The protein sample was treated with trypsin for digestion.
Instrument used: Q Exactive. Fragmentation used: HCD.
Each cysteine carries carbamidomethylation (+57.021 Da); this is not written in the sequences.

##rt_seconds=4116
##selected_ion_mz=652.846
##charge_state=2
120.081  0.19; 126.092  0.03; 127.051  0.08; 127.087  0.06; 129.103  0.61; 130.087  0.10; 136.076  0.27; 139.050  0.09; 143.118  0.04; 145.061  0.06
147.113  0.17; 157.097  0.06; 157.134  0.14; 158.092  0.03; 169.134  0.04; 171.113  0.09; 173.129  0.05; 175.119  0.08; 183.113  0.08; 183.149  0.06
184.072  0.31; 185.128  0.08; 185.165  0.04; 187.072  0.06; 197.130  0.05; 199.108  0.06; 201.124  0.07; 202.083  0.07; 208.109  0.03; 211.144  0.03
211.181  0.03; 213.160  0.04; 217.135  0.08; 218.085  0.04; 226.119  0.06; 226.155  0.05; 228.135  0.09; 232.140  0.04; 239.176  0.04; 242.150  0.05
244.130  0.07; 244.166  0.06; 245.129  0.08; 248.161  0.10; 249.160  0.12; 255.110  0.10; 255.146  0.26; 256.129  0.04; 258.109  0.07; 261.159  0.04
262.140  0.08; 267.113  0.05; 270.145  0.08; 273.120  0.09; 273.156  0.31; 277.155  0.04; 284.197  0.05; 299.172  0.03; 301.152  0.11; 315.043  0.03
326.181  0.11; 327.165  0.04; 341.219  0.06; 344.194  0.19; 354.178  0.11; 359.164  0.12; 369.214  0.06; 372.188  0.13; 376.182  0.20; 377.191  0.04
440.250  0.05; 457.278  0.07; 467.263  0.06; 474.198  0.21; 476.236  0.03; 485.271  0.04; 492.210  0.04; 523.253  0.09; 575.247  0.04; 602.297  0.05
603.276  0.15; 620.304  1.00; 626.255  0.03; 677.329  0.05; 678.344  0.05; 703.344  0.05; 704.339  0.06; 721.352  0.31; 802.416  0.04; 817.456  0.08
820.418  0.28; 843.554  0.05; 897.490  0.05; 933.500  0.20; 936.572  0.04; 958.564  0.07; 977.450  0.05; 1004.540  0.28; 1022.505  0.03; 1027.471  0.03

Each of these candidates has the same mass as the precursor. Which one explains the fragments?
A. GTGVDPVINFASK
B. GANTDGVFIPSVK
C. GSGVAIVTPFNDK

C, which is GSGVAIVTPFNDK.

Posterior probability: 0.99
Peaks accounted for: imm(F) at 120.081, b2-H2O at 127.051, y1-H2O at 129.103, y1-NH3 at 130.087, VA-CO internal at 143.118, b2 at 145.061, y1 at 147.113, GV internal at 157.097, AI-CO internal at 157.134, VA internal at 171.113, VT-CO internal at 173.129, VT-H2O internal at 183.113, b3-H2O at 184.072, AI internal at 185.128, IV-CO internal at 185.165, TP internal at 199.108, VT internal at 201.124, b3 at 202.083, IV internal at 213.160, PF-CO internal at 217.135, GVA internal at 228.135, y2-H2O at 244.130, PF internal at 245.129, y2 at 262.140, a4 at 273.156, VAI internal at 284.197, b4 at 301.152, GVAI internal at 341.219, a5 at 344.194, b5-H2O at 354.178, b5 at 372.188, y3 at 376.182, a6 at 457.278, PFND internal at 474.198, b6 at 485.271, y4 at 523.253, y5-H2O at 602.297, y5-NH3 at 603.276, y5 at 620.304, y6-H2O at 703.344, y6 at 721.352, y7-H2O at 802.416, y7 at 820.418, y8 at 933.500, y9 at 1004.540